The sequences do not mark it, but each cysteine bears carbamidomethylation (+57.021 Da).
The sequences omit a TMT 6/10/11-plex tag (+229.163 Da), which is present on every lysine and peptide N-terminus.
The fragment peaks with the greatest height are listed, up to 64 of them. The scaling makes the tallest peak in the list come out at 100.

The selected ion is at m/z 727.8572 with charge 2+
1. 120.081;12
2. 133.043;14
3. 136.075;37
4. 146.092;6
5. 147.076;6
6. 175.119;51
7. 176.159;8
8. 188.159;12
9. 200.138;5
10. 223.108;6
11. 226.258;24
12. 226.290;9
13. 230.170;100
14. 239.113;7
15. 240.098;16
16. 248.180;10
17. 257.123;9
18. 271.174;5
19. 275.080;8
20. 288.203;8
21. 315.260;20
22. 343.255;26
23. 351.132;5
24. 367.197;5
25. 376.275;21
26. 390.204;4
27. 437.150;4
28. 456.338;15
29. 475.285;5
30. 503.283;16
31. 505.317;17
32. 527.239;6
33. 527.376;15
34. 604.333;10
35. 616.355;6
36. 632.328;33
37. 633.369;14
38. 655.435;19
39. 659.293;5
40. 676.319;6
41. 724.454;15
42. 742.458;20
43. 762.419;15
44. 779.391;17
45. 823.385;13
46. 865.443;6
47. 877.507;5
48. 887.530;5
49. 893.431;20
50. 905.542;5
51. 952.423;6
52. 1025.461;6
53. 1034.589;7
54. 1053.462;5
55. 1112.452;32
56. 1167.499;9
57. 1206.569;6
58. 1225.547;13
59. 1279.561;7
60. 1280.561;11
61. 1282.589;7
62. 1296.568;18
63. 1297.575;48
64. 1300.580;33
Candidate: LCEFNCNIR (99%)
Formula: C58[13C]4H100N17[15N]O18S2 | Calculated monoisotopic mass: 1453.7009 Da | Precursor error: -0.7 ppm | Matched intensity: 45% | Backbone bonds with an ion: 8 of 8 | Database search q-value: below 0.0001 | Source protein: Vacuolar protein sorting-associated protein 16 homolog (VPS16, Q9H269) | Protein positions: 254-262 | Taxon: Homo sapiens | Neutral mass: 1453.700 Da
Fragment ions:
175.119,y1
288.203,y2
676.319,y5
823.385,y6
952.423,y7
1112.452,y8
343.255,b1
503.283,b2
632.328,b3
779.391,b4
893.431,b5
1053.462,b6
1167.499,b7
271.174,y2-NH3
659.293,y5-NH3
315.260,a1
475.285,a2
604.333,a3
865.443,a5
437.150,CEF internal
120.081,immonium F
133.043,immonium C(cam)
230.170,tag ion

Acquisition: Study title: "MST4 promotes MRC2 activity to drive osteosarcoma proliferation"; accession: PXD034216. The sample was prepared from Homo sapiens. Sample conditions: strain: SaOS-2; material: osteosarcoma cells; tmt mix: MST4 overexpression and empty vector control, three replicates each. Digestion enzyme: trypsin. The measurements used Orbitrap Fusion as the mass spectrometer and HCD for fragmentation.